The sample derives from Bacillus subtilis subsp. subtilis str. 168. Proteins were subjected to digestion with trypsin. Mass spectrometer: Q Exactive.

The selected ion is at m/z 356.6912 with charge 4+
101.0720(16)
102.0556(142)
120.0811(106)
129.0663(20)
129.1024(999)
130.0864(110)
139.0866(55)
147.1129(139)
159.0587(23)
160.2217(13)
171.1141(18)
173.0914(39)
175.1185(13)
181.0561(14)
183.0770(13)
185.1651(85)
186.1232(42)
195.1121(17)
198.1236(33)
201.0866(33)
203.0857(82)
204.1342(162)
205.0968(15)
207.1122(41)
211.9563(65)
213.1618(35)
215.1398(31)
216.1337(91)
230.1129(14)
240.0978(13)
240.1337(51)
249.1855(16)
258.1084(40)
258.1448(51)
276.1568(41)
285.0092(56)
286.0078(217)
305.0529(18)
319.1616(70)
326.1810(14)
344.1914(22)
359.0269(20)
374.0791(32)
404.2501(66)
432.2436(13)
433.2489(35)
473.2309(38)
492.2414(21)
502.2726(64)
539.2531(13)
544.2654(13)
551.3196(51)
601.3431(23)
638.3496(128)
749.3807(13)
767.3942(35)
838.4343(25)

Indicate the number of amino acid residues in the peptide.
It has 12 residues.

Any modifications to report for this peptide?
Nope.

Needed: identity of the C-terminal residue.
Lysine, symbol K.

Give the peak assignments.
[(101.0720, "imm Q"), (102.0556, "imm E"), (120.0811, "imm F"), (129.1024, "y1-H2O"), (130.0864, "y1-NH3"), (147.1129, "y1"), (258.1448, "y2-H2O"), (276.1568, "y2"), (326.1810, "int SKQ-H2O"), (344.1914, "int SKQ"), (404.2501, "y3"), (551.3196, "y4"), (638.3496, "y5"), (749.3807, "y6-H2O"), (767.3942, "y6"), (838.4343, "y7")]

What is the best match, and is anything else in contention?
LSKQEAESFKEK
Estimated confidence: 0.99

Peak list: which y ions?
y1, y2, y3, y4, y5, y6 and y7.

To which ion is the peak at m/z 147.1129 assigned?
At m/z 147.1129: y1, corresponding to the last residue (K), charge 1+.

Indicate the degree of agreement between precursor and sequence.
The m/z should be 356.6911 in theory, so the error is +0.2 ppm.

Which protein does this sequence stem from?
Phosphoenolpyruvate-protein phosphotransferase (ptsI, P08838), residues 540 to 551.